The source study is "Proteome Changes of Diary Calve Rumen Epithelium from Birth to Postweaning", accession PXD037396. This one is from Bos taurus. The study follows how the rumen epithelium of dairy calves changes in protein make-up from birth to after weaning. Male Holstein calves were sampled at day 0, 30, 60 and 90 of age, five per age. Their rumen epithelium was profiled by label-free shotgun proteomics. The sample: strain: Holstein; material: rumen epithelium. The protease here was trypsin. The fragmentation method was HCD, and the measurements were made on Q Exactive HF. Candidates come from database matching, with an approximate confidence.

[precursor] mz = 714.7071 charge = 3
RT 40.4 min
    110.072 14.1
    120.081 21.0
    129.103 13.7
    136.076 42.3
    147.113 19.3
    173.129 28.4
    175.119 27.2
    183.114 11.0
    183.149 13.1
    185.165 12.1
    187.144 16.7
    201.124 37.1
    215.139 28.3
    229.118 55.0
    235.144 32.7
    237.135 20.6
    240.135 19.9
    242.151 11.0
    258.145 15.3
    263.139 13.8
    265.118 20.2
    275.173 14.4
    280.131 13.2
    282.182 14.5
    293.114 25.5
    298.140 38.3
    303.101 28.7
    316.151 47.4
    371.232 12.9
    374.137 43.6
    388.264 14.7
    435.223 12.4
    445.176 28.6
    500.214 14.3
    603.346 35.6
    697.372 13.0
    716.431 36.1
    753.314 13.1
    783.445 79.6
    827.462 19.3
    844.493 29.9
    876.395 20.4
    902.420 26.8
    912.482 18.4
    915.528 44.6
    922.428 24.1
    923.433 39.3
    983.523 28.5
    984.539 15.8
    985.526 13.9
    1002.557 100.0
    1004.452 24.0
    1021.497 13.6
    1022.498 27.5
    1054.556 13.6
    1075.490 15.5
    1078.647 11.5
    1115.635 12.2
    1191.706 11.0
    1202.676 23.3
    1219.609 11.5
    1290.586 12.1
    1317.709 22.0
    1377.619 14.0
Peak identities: 147.113 (y1), 902.420 (y7), 1290.586 (y11), 1377.619 (y12), 258.145 (b2), 371.232 (b3), 129.103 (y1-H2O), 240.135 (b2-H2O), 282.182 (b5-H2O^2), 110.072 (imm. H), 120.081 (imm. F), 136.076 (imm. Y)
Shortlist: {"EKLPLAISPAGYPC(cam)DHVFK": "90%"}
Modifications: carbamidomethylation on C14
Formula: C99H152N24O27S
Error: +0.7 ppm
Bonds covered: 6 of 18
Protein match: Tubulin tyrosine ligase like 12 (TTLL12, Q08E58)
Residues: 299-317
Precursor neutral mass: 2141.099 Da